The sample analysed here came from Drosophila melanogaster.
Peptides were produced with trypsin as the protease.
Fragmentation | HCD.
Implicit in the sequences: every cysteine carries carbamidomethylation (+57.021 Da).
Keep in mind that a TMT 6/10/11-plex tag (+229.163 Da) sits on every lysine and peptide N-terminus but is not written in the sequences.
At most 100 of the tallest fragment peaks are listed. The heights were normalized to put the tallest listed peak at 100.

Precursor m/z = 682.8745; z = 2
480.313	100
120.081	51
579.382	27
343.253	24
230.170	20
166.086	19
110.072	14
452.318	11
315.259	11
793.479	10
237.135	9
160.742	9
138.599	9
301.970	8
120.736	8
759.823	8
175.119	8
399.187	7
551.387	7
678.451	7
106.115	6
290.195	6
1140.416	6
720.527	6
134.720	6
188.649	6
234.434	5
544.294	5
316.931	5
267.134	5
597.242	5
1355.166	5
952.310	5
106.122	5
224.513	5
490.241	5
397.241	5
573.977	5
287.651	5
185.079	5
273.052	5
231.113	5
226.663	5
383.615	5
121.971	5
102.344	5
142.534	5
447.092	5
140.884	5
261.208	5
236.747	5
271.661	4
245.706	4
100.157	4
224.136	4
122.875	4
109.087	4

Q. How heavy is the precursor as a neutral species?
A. 1363.734 Da = 2 × (m/z − 1.00728).

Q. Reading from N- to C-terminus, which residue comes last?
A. It is phenylalanine (F).

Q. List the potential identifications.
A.
1. LHVVDSFATF (0.99)

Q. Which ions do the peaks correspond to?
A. 110.072 (Imm-H); 120.081 (Imm-F); 166.086 (y1); 230.170 (cleaved tag); 237.135 (int HV); 267.134 (y2); 315.259 (a1); 343.253 (b1); 397.241 (b5^2); 452.318 (a2); 480.313 (b2); 551.387 (a3); 579.382 (b3); 678.451 (b4); 793.479 (b5)

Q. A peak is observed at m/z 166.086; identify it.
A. The peak at m/z 166.086 is y1: the last residue (F), charge 1+.

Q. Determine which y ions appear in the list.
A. y1 and y2.

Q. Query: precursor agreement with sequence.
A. Referenced to the computed m/z of 682.8742, the error is +0.4 ppm.

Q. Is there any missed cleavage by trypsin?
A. None were missed.